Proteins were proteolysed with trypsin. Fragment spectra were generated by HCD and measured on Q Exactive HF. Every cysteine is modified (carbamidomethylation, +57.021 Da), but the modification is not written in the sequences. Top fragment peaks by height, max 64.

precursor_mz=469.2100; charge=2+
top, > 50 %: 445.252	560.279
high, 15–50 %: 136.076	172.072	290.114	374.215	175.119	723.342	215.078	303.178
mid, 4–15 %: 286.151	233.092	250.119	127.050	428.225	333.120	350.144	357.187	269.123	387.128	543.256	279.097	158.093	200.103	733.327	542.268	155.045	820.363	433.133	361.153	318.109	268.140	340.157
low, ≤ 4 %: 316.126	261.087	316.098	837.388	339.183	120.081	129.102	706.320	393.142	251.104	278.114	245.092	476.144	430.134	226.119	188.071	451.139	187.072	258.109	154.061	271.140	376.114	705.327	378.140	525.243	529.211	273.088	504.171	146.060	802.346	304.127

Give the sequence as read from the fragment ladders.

Precursor m/z 469.2100 at 2+ works out to 936.405 Da neutral mass.

The y series is read from the C-terminus and starts from water plus a proton (19.018):
y1 175.119: +156.101 = R
y2 303.178: +128.059 = Q
y3 374.215: +71.037 = A
y4 445.252: +71.037 = A
y5 560.279: +115.027 = D
y6 723.342: +163.063 = Y
y7 837.388: +114.046 = N
From the last y ion to the whole peptide (MH+): 100.02 = G with the terminal +43.01

For the b series, read from the N-terminus and start from a proton (1.007):
b ion 215.078: +214.071 = an open gap
b ion 378.140: +163.062 = Y

The peptide comes out as [Carbamyl]-GNYDAAQR, calculated mass 936.405 Da.

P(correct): 0.90
Fragment matches:
175.119,y1
303.178,y2
374.215,y3
445.252,y4
560.279,y5
723.342,y6
837.388,y7
215.078,b2
378.140,b3
158.093,y1-NH3
286.151,y2-NH3
357.187,y3-NH3
428.225,y4-NH3
542.268,y5-H2O
543.256,y5-NH3
705.327,y6-H2O
706.320,y6-NH3
820.363,y7-NH3
476.144,b4-NH3
350.144,a3
187.072,DA internal
200.103,AQ internal
250.119,NY-CO internal
251.104,YD-CO internal
258.109,DAA internal
271.140,AAQ internal
278.114,NY internal
279.097,YD internal
393.142,NYD internal
136.076,imm(Y)